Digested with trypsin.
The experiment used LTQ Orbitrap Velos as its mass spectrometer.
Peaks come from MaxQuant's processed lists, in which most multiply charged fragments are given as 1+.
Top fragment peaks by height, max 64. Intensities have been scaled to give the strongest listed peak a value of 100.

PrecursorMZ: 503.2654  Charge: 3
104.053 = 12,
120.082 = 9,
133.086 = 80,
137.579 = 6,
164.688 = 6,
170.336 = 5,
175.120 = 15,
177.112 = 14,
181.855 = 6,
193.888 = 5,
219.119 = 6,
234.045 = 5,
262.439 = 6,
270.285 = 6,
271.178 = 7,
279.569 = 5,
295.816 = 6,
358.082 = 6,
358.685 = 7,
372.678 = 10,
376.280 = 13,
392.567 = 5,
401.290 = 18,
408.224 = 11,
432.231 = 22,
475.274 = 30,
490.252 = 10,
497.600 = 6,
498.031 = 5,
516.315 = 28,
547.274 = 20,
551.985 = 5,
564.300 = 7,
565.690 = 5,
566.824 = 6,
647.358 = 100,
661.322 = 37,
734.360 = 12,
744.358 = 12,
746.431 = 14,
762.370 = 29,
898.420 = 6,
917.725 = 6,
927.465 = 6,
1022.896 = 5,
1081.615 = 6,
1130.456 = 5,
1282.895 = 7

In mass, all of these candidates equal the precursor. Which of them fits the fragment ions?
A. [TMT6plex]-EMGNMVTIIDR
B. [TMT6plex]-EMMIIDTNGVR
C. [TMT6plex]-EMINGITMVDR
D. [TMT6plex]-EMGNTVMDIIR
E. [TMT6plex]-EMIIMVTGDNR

D fits best. b and y ions matched in the spectrum: 5 for A, 3 for B, 2 for C, 9 for D and 3 for E.

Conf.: almost certain
Ion assignments: {"y5": 647.358, "b4": 661.322, "b5": 762.370, "y4": 516.315, "b3": 547.274, "y3": 401.290, "y1": 175.120, "y6": 746.431, "imm. M": 104.053, "b5-18": 744.358, "b2": 490.252, "y2-17": 271.178}